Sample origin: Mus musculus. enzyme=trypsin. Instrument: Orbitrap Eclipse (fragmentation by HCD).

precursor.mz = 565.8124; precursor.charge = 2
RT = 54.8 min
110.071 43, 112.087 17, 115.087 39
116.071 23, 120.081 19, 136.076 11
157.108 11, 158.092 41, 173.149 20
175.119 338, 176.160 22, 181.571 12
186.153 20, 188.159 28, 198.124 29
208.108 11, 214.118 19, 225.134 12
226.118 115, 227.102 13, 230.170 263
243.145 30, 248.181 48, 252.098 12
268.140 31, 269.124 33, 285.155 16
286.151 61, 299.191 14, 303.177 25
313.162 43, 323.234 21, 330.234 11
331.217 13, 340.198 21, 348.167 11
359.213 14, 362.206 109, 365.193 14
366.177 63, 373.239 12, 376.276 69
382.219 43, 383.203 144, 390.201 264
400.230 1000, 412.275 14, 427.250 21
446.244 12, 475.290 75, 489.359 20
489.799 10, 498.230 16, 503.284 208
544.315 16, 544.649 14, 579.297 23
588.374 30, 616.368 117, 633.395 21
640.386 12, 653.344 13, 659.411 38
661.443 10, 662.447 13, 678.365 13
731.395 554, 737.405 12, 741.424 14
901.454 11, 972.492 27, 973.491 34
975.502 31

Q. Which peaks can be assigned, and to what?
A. 112.087 imm R-17, 157.108 y1-18, 158.092 y1-17, 175.119 y1, 198.124 int(PQ-28), 226.118 int(PQ), 230.170 intact tag, 286.151 y2-17, 303.177 y2, 362.206 a1, 382.219 y3-18, 383.203 y3-17, 390.201 b1, 400.230 y3, 475.290 a2, 498.230 y4-17, 503.284 b2, 588.374 a3, 616.368 b3, 731.395 b4, 741.424 y6

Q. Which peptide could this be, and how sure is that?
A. [TMT6plex]-C[Carbamidomethyl]LLDPQR
Certainty: almost certain, 99%

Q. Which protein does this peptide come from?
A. Amyloid beta precursor like protein 1 (Aplp1, Q03157), residues 84 to 90.

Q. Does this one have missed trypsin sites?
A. No missed sites.

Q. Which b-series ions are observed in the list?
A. b1, b2, b3 and b4.

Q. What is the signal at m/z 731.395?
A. It is b4 at m/z 731.395: the first 4 residues (CLLD), charge 1+.